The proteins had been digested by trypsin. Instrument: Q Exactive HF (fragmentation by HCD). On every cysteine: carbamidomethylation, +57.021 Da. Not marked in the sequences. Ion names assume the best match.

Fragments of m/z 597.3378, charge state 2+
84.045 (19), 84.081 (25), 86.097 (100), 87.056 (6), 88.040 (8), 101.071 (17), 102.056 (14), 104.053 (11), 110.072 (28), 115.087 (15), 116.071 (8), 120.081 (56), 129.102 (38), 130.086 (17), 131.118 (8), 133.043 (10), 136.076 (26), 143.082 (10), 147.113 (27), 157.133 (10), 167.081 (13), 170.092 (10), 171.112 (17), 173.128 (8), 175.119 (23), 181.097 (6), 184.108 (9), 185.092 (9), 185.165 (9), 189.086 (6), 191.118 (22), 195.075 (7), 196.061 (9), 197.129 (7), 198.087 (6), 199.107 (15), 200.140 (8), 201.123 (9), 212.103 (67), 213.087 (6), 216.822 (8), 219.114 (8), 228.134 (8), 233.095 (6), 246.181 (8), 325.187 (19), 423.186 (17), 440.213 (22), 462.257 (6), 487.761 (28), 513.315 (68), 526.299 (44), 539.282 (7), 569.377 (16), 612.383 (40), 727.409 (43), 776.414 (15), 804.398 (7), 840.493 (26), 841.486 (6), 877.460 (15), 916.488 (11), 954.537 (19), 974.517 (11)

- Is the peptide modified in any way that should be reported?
  Modifications to report: none.

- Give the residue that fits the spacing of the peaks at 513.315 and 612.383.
  Gap 99.068: valine (V), residue mass 99.068.

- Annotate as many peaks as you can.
  y1 175.119; y4 513.315; y5 612.383; y6 727.409; y7 840.493; y8 954.537; y9++ 526.299; b2 143.082; a2 115.087; int. PNL 325.187; int. PNLD 440.213; int. PNLDV 539.282; imm Q-NH3 84.045; imm L/I 86.097; imm N 87.056; imm D 88.040; imm Q 101.071

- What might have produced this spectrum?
  AAPNLDVPLQR
How sure: confident, 99%